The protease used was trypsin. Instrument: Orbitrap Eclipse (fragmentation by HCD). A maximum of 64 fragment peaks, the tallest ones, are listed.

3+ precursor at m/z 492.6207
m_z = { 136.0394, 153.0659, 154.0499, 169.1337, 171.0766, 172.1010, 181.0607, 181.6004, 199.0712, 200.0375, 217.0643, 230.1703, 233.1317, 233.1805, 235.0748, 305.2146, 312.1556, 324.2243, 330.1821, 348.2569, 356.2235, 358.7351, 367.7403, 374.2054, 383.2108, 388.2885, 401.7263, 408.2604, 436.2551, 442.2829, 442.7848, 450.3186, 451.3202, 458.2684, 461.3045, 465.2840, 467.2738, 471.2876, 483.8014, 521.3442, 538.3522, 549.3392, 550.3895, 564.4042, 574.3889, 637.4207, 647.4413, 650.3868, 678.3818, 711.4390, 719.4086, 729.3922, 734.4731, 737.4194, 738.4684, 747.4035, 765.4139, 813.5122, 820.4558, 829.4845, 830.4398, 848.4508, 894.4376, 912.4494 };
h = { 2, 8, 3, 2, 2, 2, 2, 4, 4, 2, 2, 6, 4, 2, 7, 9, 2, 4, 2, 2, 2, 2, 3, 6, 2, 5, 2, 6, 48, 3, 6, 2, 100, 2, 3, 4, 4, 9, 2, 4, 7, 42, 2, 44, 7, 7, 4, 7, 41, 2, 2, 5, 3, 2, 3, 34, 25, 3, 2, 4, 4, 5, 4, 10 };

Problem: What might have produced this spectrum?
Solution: [+304.2071]-MLESM[+15.9949]IK[+304.2071]
Reliability: almost certain

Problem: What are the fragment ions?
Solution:
- 451.3202: y1
- 564.4042: y2
- 711.4390: y3
- 356.2235: y3^2
- 436.2551: b1
- 549.3392: b2
- 678.3818: b3
- 765.4139: b4
- 912.4494: b5
- 647.4413: y3-64
- 324.2243: y3-64^2
- 734.4731: y4-64
- 747.4035: b4-18
- 848.4508: b5-64
- 894.4376: b5-18
- 408.2604: a1
- 521.3442: a2
- 650.3868: a3
- 737.4194: a4
- 471.2876: prec-64^3
- 217.0643: internal-SM[+15.9949]-18
- 235.0748: internal-SM[+15.9949]
- 305.2146: cleaved tag

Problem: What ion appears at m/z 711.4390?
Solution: m/z 711.4390: y3, the last 3 residues (MIK), charge 1+.

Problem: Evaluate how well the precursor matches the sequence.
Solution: Computed m/z 492.6201, giving +1.2 ppm error.